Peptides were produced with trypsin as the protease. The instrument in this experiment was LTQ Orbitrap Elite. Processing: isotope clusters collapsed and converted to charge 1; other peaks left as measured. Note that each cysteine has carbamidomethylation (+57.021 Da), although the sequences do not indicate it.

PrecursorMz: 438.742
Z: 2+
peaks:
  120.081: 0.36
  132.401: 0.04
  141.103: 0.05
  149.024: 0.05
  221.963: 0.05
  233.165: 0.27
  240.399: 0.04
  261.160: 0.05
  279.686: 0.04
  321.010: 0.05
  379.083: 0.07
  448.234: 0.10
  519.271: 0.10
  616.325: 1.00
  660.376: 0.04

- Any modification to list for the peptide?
  No reportable modification.

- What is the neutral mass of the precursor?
  Multiplying (m/z − 1.00728) by 2 gives a neutral mass of 875.469 Da.

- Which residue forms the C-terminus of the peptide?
  R, that is, arginine.

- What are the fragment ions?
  {"448.234": "y3", "519.271": "y4", "616.325": "y5", "261.160": "b2", "233.165": "a2", "120.081": "Imm-F"}

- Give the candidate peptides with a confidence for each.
  FLPALCR
Estimated confidence: 0.95

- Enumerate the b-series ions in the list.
  b2.

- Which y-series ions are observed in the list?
  y3, y4 and y5.

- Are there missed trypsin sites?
  Missed cleavages: none.

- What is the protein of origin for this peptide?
  Large ribosomal subunit protein eL8 (RPL7A, P62424), residues 169 to 175.